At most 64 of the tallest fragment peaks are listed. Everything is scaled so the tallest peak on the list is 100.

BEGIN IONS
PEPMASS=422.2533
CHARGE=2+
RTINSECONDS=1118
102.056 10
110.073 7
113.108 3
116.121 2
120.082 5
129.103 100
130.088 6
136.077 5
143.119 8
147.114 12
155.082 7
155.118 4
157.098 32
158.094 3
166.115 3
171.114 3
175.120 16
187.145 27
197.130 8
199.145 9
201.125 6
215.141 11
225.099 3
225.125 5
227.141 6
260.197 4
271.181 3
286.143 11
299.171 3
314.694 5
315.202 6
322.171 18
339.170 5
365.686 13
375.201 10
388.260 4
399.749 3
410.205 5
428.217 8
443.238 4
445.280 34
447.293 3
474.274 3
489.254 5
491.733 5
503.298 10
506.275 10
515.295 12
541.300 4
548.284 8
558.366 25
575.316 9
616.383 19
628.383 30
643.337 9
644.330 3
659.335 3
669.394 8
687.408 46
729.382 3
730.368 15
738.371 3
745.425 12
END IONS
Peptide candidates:
1. GVELGGAIK | firm
Modified residues: none
Chemical formula: C37H66N10O12
Theoretical neutral mass: 842.4862 Da
Precursor mass error: +7.0 ppm
Share of listed intensity explained: 44%
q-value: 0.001
Precursor neutral mass: 842.492 Da
Order taken from the database: G1-V2, G6-A7
Marked peaks: imm(E) 102.056; a2 129.103; y1-NH3 130.088; internal LG-CO 143.119; y1 147.114; b2 157.098; internal LG 171.114; y2 260.197; b3 286.143; y4 388.260; y5 445.280; y6 558.366; y7-H2O 669.394; y7 687.408

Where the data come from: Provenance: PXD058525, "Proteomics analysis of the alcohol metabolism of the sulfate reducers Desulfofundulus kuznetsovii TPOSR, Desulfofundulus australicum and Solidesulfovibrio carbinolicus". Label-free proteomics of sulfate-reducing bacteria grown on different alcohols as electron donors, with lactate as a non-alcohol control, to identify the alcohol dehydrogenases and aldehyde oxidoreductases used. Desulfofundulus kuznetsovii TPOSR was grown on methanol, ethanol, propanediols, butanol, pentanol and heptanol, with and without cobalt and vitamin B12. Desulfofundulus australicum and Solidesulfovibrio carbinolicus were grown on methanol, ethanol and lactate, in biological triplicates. Experimental condition: material: cells; genotype: wild type; treatment: electron donor: methanol; dose: 20 mM; medium: sulfate basal medium with cobalt and vitamin B12; time: mid-exponential phase. The digestion used trypsin. Instrument: Orbitrap Exploris 480 (fragmentation by HCD).